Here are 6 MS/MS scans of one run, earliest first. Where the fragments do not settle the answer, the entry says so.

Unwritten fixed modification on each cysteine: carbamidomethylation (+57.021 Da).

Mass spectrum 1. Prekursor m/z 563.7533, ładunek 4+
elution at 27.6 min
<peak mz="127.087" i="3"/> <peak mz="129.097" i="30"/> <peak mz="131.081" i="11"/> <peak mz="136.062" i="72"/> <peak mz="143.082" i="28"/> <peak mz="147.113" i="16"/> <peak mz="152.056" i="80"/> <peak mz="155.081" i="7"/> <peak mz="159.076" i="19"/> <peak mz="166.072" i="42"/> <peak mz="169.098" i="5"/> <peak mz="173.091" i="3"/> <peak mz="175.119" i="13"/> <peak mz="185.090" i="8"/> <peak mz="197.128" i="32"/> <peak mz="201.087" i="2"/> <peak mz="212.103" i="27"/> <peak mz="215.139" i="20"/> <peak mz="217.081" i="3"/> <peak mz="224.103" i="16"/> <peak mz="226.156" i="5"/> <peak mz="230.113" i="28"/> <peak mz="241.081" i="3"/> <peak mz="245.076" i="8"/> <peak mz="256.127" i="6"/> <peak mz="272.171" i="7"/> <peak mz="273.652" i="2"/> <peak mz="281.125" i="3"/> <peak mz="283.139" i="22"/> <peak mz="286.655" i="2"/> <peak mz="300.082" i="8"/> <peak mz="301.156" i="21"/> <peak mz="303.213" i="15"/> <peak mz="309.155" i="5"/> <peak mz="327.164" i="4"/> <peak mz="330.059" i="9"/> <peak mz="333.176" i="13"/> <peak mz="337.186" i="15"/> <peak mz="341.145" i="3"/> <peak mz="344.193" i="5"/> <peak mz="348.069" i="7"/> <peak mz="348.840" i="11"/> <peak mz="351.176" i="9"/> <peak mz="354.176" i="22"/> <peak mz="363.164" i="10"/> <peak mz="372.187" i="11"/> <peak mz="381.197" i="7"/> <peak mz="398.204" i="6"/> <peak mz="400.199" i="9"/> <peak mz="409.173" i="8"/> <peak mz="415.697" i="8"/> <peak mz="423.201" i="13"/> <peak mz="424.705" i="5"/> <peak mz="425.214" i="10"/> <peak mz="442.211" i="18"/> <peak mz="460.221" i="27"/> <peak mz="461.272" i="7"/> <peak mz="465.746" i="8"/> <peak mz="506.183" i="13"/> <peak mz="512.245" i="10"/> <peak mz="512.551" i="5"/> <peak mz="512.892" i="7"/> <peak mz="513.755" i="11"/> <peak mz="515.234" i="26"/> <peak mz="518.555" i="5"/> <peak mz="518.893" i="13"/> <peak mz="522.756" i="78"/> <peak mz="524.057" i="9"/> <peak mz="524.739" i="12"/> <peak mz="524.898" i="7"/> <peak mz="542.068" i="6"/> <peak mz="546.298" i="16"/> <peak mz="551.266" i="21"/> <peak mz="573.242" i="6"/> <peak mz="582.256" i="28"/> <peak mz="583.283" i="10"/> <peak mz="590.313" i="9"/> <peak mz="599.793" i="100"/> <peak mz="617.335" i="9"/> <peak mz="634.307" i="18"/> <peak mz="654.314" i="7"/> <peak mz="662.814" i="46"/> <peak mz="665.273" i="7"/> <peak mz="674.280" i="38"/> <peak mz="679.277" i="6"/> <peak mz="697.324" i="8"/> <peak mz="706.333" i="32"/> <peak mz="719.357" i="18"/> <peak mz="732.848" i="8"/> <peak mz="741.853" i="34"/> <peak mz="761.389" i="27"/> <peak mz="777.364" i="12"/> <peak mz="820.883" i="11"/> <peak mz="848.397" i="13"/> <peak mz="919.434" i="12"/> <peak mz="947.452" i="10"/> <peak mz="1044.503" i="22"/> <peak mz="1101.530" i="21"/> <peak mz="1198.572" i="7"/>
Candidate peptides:
1. AASAAAASAASGS(ph)PGPGEGSAGGEKR, probability 0.98
Source protein: Transcription intermediary factor 1-beta (TRIM28, Q13263)
Location: 7-32
Precursor neutral mass: 2250.984 Da
Annotated peaks: y13++ = 599.79, y11++ = 522.76, y15-H3PO4++ = 662.81, y14-H2O++ = 674.28, y17-H3PO4++ = 741.85, y16-H3PO4++ = 706.33, b2 = 143.08, b3 = 230.11, y8 = 761.39, b3-H2O = 212.10, b5-H2O = 354.18, b4-H2O = 283.14, y11 = 1044.50, y12 = 1101.53, y12++ = 551.27, internal AS = 159.08, y14-H3PO4++ = 634.31, y5 = 546.30, y2 = 303.21, y1 = 175.12, y18-H3PO4++ = 777.36, b5 = 372.19, y19-H3PO4++ = 820.88, internal AS-CO = 131.08, y11-H2O++ = 513.76, y11+++ = 348.84, b6-H2O = 425.21, b8-H2O = 583.28, y10 = 947.45, y13+++ = 400.20, y6 = 617.34, internal PG = 155.08, b9-H2O = 654.31, y8++ = 381.20, y13 = 1198.57, a5 = 344.19, internal PGPG = 309.16, internal PG-CO = 127.09, internal GPGE = 341.15, y5++ = 273.65

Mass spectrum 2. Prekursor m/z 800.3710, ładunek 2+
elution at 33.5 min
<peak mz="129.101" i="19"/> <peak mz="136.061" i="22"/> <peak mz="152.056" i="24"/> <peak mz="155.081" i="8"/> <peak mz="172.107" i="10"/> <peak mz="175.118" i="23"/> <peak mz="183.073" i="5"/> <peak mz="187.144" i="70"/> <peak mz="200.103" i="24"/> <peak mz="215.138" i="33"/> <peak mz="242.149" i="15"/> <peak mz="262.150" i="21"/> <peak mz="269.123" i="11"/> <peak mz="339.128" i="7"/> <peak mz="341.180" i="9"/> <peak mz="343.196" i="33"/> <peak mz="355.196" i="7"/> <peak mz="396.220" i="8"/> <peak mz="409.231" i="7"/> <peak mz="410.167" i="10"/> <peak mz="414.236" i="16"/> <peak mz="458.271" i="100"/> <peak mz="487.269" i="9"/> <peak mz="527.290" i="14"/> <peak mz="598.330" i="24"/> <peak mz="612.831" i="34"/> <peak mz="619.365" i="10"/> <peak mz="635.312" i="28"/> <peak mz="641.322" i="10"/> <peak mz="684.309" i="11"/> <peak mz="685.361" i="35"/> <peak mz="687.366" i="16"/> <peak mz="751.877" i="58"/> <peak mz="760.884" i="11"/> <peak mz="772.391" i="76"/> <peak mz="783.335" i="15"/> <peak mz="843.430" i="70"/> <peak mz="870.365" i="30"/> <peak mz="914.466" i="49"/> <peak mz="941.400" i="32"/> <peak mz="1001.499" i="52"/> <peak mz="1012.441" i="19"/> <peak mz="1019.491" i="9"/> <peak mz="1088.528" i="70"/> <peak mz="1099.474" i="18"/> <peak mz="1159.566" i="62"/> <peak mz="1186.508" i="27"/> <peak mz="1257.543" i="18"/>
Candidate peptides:
1. TLQASSAASSAS(ph)PVSR, probability 0.99
Source protein: DNA repair protein XRCC1 (XRCC1, P18887)
Location: 215-230
Precursor neutral mass: 1598.727 Da
Annotated peaks: y4 = 458.27, y8-H3PO4 = 772.39, y9-H3PO4 = 843.43, y12-H3PO4 = 1088.53, a2 = 187.14, y13-H3PO4 = 1159.57, y11-H3PO4 = 1001.50, y10-H3PO4 = 914.47, y7-H3PO4 = 685.36, b2 = 215.14, b3 = 343.20, y9 = 941.40, y8 = 870.37, y12 = 1186.51, internal QA = 200.10, y6-H3PO4 = 598.33, y1 = 175.12, y2 = 262.15, y10 = 1012.44, y11 = 1099.47, y13 = 1257.54, b4 = 414.24, internal LQ = 242.15, y7 = 783.34, y5-H3PO4 = 527.29, internal QA-CO = 172.11, b7-H2O = 641.32, b4-H2O = 396.22

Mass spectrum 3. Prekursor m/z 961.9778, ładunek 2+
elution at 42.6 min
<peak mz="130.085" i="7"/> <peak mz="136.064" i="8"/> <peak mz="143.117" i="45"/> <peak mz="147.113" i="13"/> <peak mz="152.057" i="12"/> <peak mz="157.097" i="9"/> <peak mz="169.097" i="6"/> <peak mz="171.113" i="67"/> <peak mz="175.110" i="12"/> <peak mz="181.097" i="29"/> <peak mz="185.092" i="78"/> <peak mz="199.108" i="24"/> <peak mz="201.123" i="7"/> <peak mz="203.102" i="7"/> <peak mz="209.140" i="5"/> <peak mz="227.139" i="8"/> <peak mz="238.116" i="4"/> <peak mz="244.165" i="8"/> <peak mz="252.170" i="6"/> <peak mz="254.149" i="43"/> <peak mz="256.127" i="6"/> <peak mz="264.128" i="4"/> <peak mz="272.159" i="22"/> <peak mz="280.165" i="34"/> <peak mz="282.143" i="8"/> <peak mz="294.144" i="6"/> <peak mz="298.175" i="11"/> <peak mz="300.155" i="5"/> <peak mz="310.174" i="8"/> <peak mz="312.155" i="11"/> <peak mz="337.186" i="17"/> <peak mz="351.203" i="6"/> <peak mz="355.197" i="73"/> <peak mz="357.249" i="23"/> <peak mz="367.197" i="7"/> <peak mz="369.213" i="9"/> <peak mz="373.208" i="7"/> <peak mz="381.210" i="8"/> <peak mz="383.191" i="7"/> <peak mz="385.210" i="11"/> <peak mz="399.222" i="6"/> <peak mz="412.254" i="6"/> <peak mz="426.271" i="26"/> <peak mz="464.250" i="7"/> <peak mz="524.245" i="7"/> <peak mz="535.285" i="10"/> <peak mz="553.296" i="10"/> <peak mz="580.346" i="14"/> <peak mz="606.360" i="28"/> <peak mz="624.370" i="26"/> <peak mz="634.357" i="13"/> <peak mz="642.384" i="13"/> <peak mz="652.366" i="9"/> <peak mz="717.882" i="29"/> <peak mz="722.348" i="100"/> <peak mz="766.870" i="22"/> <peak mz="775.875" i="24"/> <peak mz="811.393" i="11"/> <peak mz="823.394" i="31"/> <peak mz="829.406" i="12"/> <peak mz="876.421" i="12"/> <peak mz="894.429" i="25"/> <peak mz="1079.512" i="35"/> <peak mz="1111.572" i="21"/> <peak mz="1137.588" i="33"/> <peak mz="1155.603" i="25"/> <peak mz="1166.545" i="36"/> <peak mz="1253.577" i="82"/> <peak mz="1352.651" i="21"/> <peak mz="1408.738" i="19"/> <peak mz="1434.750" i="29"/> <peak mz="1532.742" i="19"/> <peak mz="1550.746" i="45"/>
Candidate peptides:
1. AVTTPTVSSGQATPTS(ph)PIK, probability 0.99
Source protein: Protein phosphatase 1 regulatory subunit 12A (PPP1R12A, O14974)
Location: 394-412
Precursor neutral mass: 1921.941 Da
Annotated peaks: y6 = 722.35, y12 = 1253.58, internal TT-H2O = 185.09, b4-H2O = 355.20, b2 = 171.11, a2 = 143.12, y15 = 1550.75, b3-H2O = 254.15, y11 = 1166.55, y10 = 1079.51, internal PTV-H2O = 280.17, y7 = 823.39, internal TP-H2O = 181.10, y6-H3PO4 = 624.37, y4-H3PO4 = 426.27, y8 = 894.43, y12-H3PO4 = 1155.60, internal TP = 199.11, y15++ = 775.88, y3 = 357.25, y15-H2O++ = 766.87, b3 = 272.16, y13 = 1352.65, y15-H2O = 1532.74, y1 = 147.11, y8-H2O = 876.42, internal PTV = 298.18, internal PTVS = 385.21, b6-H2O = 553.30, b7-H2O = 652.37, a3 = 244.17, internal TTP-H2O = 282.14, internal TT = 203.10, y1-NH3 = 130.09, internal VT = 201.12, b4 = 373.21, y4 = 524.25, internal VTTP = 399.22, internal TTP = 300.16

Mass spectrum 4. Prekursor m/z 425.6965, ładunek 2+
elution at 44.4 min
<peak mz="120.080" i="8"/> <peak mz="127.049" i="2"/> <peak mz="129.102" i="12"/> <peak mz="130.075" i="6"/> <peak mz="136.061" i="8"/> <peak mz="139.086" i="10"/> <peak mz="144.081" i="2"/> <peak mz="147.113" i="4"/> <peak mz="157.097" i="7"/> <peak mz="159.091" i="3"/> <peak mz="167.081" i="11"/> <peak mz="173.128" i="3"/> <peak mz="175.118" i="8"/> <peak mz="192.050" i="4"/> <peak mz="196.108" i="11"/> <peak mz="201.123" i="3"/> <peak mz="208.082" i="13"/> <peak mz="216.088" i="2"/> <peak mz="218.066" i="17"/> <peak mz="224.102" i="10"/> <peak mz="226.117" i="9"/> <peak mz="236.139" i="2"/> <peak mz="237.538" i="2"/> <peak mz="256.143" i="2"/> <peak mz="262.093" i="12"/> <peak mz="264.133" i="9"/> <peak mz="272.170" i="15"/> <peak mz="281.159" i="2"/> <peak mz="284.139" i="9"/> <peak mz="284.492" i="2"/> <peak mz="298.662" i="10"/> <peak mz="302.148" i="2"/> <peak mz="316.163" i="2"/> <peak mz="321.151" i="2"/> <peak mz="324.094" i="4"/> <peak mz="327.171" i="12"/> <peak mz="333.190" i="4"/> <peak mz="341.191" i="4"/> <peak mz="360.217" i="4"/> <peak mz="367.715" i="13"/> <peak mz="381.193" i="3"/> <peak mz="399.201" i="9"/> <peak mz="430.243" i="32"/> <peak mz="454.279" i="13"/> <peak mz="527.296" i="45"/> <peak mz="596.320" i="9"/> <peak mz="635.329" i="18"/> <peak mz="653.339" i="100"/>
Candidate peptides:
1. VGS(ph)PPWK, probability 0.99
Source protein: RPA-interacting protein (RPAIN, Q86UA6)
Location: 16-22
Precursor neutral mass: 849.378 Da
Annotated peaks: y6-H3PO4 = 653.34, y4 = 527.30, y3 = 430.24, a2 = 129.10, y6-H3PO4++ = 327.17, b2-H2O = 139.09, y5-H3PO4++ = 298.66, internal PW = 284.14, y5-H3PO4 = 596.32, b3-H3PO4 = 226.12, b2 = 157.10, y1 = 147.11, y2 = 333.19, b3 = 324.09, internal PPW = 381.19, immonium W = 159.09, internal PW-CO = 256.14, y2-NH3 = 316.16

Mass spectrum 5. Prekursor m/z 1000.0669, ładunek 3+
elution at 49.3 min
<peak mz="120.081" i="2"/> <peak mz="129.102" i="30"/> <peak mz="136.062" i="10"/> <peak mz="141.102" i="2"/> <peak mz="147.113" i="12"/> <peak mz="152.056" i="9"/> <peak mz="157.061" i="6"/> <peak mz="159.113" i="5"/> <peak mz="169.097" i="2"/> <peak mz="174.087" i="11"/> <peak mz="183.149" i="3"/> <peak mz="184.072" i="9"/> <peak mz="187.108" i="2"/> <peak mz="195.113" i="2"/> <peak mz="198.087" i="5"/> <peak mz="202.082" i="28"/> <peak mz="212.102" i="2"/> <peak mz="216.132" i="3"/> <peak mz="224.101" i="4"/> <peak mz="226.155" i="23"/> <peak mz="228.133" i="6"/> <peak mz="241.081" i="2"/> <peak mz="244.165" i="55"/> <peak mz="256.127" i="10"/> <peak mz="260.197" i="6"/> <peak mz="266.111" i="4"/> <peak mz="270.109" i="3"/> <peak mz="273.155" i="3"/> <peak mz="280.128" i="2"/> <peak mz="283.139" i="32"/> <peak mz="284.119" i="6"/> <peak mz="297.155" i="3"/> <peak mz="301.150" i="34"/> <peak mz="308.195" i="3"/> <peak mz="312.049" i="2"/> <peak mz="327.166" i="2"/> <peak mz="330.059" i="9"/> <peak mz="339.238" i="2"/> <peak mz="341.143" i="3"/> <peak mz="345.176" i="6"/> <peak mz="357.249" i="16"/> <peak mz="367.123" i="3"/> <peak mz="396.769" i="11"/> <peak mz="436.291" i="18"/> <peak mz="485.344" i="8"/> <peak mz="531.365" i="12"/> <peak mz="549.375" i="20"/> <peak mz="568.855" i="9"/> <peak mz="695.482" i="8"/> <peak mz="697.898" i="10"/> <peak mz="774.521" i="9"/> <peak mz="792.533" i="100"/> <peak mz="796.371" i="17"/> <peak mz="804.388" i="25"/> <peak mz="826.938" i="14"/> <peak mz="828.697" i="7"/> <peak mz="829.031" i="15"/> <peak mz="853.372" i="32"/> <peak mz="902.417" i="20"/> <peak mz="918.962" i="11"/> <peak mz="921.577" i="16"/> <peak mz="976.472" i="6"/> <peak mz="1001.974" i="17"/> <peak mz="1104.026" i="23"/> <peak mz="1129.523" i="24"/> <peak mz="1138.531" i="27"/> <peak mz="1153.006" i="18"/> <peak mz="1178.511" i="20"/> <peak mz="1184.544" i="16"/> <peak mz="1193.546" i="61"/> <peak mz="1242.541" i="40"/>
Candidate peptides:
1. NSVQS(ph)GES(ph)DS(ph)DEEEESKEPPIKLPK, probability 0.95
Source protein: E3 ubiquitin-protein ligase MYCBP2 (MYCBP2, O75592)
Location: 174-198
Precursor neutral mass: 2997.179 Da
Annotated peaks: y7 = 792.53, y2 = 244.17, b3 = 301.15, b3-H2O = 283.14, y1-H2O = 129.10, b2 = 202.08, y2-H2O = 226.16, internal PPIKL = 549.38, internal PPIK = 436.29, y20-H3PO4++ = 1153.01, y8 = 921.58, y3 = 357.25, y14++ = 826.94, y1 = 147.11, a2 = 174.09, y7++ = 396.77, y16-H3PO4++ = 918.96, y12++ = 697.90, b2-H2O = 184.07, y10++ = 568.86, y4 = 485.34, y6 = 695.48, y17-H3PO4++ = 976.47, internal VQ = 228.13, internal ESK = 345.18, internal SV-CO = 159.11, internal SK = 216.13, internal PPI = 308.20, a3 = 273.16, internal ESK-H2O = 327.17, internal SV = 187.11, internal PP = 195.11, y3-H2O = 339.24, internal SV-H2O = 169.10

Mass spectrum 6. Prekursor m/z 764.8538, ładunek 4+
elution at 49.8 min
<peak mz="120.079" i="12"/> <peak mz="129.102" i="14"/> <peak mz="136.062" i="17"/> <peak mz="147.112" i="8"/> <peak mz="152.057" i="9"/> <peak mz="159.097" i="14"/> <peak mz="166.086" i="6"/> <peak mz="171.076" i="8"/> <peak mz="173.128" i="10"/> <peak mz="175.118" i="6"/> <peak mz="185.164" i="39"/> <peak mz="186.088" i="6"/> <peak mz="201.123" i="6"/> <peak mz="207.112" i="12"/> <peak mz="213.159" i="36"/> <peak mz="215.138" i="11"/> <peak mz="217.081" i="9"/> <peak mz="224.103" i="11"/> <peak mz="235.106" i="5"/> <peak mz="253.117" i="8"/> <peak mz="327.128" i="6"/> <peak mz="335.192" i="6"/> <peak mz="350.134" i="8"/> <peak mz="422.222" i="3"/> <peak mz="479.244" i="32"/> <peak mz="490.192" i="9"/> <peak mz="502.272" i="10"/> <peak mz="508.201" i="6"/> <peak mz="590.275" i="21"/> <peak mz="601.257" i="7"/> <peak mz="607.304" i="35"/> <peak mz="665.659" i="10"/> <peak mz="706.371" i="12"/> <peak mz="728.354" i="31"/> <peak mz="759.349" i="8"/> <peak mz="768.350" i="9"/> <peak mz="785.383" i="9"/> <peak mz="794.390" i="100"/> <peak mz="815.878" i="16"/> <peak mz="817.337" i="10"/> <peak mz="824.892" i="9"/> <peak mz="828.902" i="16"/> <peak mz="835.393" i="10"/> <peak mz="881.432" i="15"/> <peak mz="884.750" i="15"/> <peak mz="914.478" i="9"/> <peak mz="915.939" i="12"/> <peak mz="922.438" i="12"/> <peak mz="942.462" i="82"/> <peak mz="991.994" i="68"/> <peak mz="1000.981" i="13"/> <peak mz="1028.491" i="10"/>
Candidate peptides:
1. S(ph)TQTAEDKEEPLHSIISSTESVQGSTSK, probability 0.35
2. ST(ph)QTAEDKEEPLHSIISSTESVQGSTSK, probability 0.30
3. STQT(ph)AEDKEEPLHSIISSTESVQGSTSK, probability 0.15
4. STQTAEDKEEPLHS(ph)IISSTESVQGSTSK, probability 0.05
These differ only in where the modification sits.
Source protein: Heat shock protein 75 kDa, mitochondrial (TRAP1, Q12931)
Location: 60-87
Precursor neutral mass: 3055.386 Da
Annotated peaks (first sequence): y6 = 607.30, y5 = 479.24, y6-NH3 = 590.28, b16-H3PO4++ = 881.43, y1-H2O = 129.10, y7 = 706.37, y9 = 922.44, b14++ = 817.34, b15-H3PO4++ = 824.89, b14-H3PO4++ = 768.35, y1 = 147.11, b2-H3PO4 = 171.08, y3 = 335.19, y4 = 422.22

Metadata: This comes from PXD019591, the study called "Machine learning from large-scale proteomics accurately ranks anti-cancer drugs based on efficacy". The analysed material came from Homo sapiens. The sample: material: cancer cell line. Cleaved with trypsin. What were the spectra measured on? Q Exactive Plus.